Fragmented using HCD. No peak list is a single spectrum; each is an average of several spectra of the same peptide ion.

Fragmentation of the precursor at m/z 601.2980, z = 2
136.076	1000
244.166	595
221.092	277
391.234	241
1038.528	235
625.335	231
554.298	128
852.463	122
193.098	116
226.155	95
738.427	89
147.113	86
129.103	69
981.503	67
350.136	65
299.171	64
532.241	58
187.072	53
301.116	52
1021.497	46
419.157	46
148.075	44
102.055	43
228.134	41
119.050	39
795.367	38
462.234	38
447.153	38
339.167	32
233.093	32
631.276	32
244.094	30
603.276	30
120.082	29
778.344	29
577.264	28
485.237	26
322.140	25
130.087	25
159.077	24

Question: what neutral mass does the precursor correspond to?
It comes to 1200.581 Da, via (m/z − 1.00728) × 2.

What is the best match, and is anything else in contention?
YGENLAYFPK
Confidence in the match: firm

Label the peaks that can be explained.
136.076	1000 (imm Y)
244.166	595 (y2)
221.092	277 (b2)
391.234	241 (y3)
1038.528	235 (y9)
625.335	231 (y5)
554.298	128 (y4)
852.463	122 (y7)
193.098	116 (a2)
226.155	95 (y2-H2O)
738.427	89 (unknown)
147.113	86 (y1)
129.103	69 (y1-H2O)
981.503	67 (y8)
350.136	65 (b3)
299.171	64 (internal NLA)
532.241	58 (unknown)
187.072	53 (internal GE)
301.116	52 (internal GEN)
1021.497	46 (y9-NH3)
419.157	46 (unknown)
148.075	44 (unknown)
102.055	43 (imm E)
228.134	41 (internal NL)
119.050	39 (unknown)
795.367	38 (unknown)
462.234	38 (internal NLAY)
447.153	38 (b4-NH3)
339.167	32 (unknown)
233.093	32 (unknown)
631.276	32 (b6-NH3)
244.094	30 (internal EN)
603.276	30 (unknown)
120.082	29 (imm F)
778.344	29 (unknown)
577.264	28 (b5)
485.237	26 (unknown)
322.140	25 (a3)
130.087	25 (y1-NH3)
159.077	24 (internal GE-CO)

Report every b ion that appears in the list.
b2, b3 and b5.

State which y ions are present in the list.
y1, y2, y3, y4, y5, y7, y8 and y9.

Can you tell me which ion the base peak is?
The ion observed at m/z 136.076 is imm Y. It represents the immonium ion of tyrosine.